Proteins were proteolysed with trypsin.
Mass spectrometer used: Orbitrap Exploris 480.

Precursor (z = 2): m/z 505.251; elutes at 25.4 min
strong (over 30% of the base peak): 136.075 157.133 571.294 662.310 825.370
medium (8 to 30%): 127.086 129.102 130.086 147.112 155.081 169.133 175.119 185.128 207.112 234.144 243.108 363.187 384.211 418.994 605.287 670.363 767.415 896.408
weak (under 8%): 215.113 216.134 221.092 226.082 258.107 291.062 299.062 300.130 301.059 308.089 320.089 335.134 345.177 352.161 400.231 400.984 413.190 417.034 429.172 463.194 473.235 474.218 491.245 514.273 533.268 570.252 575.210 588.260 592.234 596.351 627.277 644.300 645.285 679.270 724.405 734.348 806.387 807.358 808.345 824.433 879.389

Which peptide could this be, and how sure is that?
LAYGNQESK
Confidence: 0.99

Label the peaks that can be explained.
ion	m/z
y1+	147.112
y2+	234.144
y3+	363.187
y4+	491.245
y5+	605.287
y6+	662.310
y7+	825.370
y7++	413.190
y8+	896.408
b2+	185.128
y1-H2O+	129.102
y1-NH3+	130.086
y2-H2O+	216.134
y3-H2O+	345.177
y4-H2O+	473.235
y4-NH3+	474.218
y5-NH3+	588.260
y6-H2O+	644.300
y6-NH3+	645.285
y7-H2O+	807.358
y7-NH3+	808.345
y8-NH3+	879.389
a2+	157.133
int NQ-CO	215.113
int YG	221.092
int NQ	243.108
int QE	258.107
int GNQ	300.130
int YGN	335.134
int GNQE	429.172
int YGNQ	463.194
imm. Y	136.075

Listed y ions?
y1, y2, y3, y4, y5, y6, y7 and y8.